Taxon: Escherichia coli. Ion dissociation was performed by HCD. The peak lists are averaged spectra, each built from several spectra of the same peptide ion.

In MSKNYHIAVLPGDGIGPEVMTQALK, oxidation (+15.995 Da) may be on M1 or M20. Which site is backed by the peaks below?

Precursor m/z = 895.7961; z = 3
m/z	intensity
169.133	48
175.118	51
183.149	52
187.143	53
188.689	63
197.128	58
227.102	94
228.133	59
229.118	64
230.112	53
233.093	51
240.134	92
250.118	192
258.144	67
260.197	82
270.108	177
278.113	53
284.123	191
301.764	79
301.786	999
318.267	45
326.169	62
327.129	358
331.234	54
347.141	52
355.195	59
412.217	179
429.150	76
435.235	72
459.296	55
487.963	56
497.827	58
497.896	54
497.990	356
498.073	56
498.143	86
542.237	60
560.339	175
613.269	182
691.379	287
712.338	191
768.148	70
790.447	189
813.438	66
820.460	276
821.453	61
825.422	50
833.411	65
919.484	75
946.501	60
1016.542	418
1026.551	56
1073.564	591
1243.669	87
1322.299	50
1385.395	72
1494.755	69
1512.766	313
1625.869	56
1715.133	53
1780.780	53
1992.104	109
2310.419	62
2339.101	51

The modification is located at M1, i.e. M(ox)SKNYHIAVLPGDGIGPEVMTQALK. Evidence: y9 at 1016.542, y10 at 1073.564 and y15 at 1512.766. Fits M1. Does not fit M20.

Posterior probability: 98%
Ions assigned: 228.133 -> int(GIG), 260.197 -> y2, 270.108 -> int(PGD), 284.123 -> int(GPE), 326.169 -> int(PEV), 327.129 -> int(PGDG), 331.234 -> y3, 459.296 -> y4, 560.339 -> y5, 691.379 -> y6, 790.447 -> y7, 813.438 -> y16(2+), 919.484 -> y8, 1016.542 -> y9, 1073.564 -> y10, 1243.669 -> y12, 1494.755 -> y15-H2O, 1512.766 -> y15